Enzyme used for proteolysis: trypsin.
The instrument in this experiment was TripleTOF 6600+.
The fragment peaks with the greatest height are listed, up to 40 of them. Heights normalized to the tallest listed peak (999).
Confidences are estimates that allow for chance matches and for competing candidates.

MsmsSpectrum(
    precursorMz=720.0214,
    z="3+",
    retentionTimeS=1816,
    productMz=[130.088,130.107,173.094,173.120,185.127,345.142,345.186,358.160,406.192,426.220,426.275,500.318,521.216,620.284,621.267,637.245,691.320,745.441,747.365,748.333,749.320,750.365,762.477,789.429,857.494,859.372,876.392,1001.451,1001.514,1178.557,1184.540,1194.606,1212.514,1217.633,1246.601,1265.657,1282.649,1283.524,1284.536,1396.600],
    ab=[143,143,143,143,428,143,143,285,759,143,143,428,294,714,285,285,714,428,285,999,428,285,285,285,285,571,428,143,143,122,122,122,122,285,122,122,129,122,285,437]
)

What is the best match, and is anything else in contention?
LATTLVYLEDYQGAVDC(cam)AR (confidence 99%)

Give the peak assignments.
* 406.192 = y3
* 521.216 = y4
* 620.284 = y5
* 691.320 = y6
* 748.333 = y7
* 876.392 = y8
* 1283.524 = y11
* 1396.600 = y12
* 185.127 = b2
* 500.318 = b5
* 1282.649 = b11
* 859.372 = y8-NH3
* 857.494 = b8-H2O
* 358.160 = internal LED

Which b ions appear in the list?
b2, b5 and b11.

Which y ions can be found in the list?
y3, y4, y5, y6, y7, y8, y11 and y12.

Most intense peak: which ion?
Peak at m/z 748.333, assigned y7: the last 7 residues (GAVDCAR), charge 1+.